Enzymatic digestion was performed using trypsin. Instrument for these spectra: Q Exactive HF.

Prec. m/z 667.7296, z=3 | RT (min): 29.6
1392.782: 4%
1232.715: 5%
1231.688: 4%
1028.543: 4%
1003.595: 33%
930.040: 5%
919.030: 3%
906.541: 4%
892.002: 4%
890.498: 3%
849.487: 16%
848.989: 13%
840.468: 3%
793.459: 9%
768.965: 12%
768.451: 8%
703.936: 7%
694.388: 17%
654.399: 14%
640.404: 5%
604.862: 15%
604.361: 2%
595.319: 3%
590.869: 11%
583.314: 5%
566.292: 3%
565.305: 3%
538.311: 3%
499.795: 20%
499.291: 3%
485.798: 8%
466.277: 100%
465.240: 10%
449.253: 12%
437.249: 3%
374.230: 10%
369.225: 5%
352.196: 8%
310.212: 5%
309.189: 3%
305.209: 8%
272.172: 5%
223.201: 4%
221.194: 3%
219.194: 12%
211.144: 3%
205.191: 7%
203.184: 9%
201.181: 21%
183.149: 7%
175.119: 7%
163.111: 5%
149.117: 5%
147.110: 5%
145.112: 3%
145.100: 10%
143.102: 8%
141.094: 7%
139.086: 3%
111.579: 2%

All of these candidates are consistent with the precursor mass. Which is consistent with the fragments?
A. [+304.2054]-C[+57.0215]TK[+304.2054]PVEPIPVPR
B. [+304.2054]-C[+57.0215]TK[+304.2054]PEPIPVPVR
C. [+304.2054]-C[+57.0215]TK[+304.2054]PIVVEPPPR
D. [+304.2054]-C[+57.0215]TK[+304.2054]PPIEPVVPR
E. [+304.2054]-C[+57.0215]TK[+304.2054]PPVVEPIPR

Candidate C, [+304.2054]-C[+57.0215]TK[+304.2054]PIVVEPPPR.

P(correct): 0.99
Explained peaks: 175.119 y1, 272.172 y2, 369.225 y3, 466.277 y4, 595.319 y5, 694.388 y6, 793.459 y7, 906.541 y8, 1003.595 y9, 768.965 y11^2, 465.240 b1, 566.292 b2, 499.795 b3^2, 604.862 b5^2, 654.399 b6^2, 703.936 b7^2, 768.451 b8^2, 352.196 y3-17, 449.253 y4-17, 437.249 a1, 183.149 PI-28 internal, 211.144 PI internal, 310.212 PIV internal